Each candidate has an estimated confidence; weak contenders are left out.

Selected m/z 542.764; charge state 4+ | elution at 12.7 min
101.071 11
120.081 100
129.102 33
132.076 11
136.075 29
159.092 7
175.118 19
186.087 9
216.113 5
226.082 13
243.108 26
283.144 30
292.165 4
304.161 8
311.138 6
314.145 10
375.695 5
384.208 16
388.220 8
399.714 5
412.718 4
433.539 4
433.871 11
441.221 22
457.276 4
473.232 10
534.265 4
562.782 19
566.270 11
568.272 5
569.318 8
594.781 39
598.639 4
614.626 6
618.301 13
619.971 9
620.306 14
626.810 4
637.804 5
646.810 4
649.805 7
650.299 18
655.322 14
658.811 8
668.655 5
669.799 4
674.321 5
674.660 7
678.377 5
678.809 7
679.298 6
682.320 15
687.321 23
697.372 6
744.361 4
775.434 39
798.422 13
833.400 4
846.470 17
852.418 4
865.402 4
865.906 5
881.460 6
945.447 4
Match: FYKENLGQGWM(+15.99)TQKHER - 99%
Calculated monoisotopic mass: 2167.0269 Da
Intensity explained: 70%
Backbone bonds with an ion: 16 of 16
From protein: Epoxide hydrolase 1 (EPHX1, P07099)
Organism: Homo sapiens
Residues whose order the peaks leave open: none
Assignments: 101.071 = imm(Q), 120.081 = imm(F), 136.075 = imm(Y), 159.092 = imm(W), 175.118 = y1, 186.087 = int GQ, 243.108 = int GQG, 283.144 = a2, 292.165 = int YK, 304.161 = y2, 311.138 = b2, 399.714 = y6++, 441.221 = y3, 473.232 = y7++, 534.265 = y13+++, 562.782 = y9-CH4SO++, 566.270 = y8++, 568.272 = b4, 569.318 = y4, 594.781 = y9++, 619.971 = y15+++, 620.306 = y15+++ M+1, 626.810 = y10-CH4SO++, 649.805 = y10-H2O++, 650.299 = y10-NH3++, 655.322 = y11-CH4SO++, 658.811 = y10++, 674.321 = y16+++, 674.660 = y16+++ M+1, 678.809 = y11-NH3++, 682.320 = b5, 687.321 = y11++, 697.372 = y5, 798.422 = y6, 833.400 = y14-CH4SO++, 852.418 = b7, 865.402 = y14++, 865.906 = y14++ M+1, 881.460 = y7-CH4SO, 945.447 = y7

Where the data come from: Sample: Homo sapiens. Protein cleavage by trypsin. Fragmentation: HCD.